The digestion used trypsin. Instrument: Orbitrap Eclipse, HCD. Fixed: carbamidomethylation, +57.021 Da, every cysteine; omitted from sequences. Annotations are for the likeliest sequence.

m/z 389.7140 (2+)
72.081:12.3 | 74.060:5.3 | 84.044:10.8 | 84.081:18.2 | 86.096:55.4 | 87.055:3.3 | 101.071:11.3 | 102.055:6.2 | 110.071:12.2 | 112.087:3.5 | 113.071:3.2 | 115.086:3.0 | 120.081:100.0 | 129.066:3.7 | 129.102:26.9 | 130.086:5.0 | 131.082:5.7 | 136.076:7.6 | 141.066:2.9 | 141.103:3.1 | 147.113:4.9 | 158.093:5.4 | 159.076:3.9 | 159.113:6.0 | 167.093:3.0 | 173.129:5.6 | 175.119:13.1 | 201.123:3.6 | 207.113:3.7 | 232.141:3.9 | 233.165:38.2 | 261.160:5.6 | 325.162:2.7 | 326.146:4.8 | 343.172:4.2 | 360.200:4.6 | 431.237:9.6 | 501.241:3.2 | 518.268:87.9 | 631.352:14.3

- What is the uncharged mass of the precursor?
  Neutral mass: 777.413 Da; formula: (m/z − 1.00728) × 2.

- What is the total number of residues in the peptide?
  Peptide length = 7 residues.

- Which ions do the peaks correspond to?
  y_1 +R = 175.119, y_2 +G = 232.141, y_3 +Q = 360.200, y_4 +A = 431.237, y_5 +S = 518.268, y_6 +L = 631.352, b_2 +FL = 261.160, y_1-NH3 = 158.093, y_3-NH3 = 343.172, y_5-NH3 = 501.241, a_2 = 233.165, internal SA-CO = 131.082, internal SA-H2O = 141.066, internal SA = 159.076, internal LS-CO = 173.129, internal LS = 201.123, imm Q-NH3 = 84.044, imm L/I = 86.096, imm Q = 101.071, imm R-NH3 = 112.087, imm F = 120.081

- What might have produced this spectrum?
  FLSAQGR
Estimated confidence: 0.99
Competing matches: none close

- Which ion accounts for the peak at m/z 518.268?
  The ion y_5 gives the peak at m/z 518.268; it corresponds to the last 5 residues (SAQGR), charge 1+.

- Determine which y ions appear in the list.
  y1, y2, y3, y4, y5 and y6.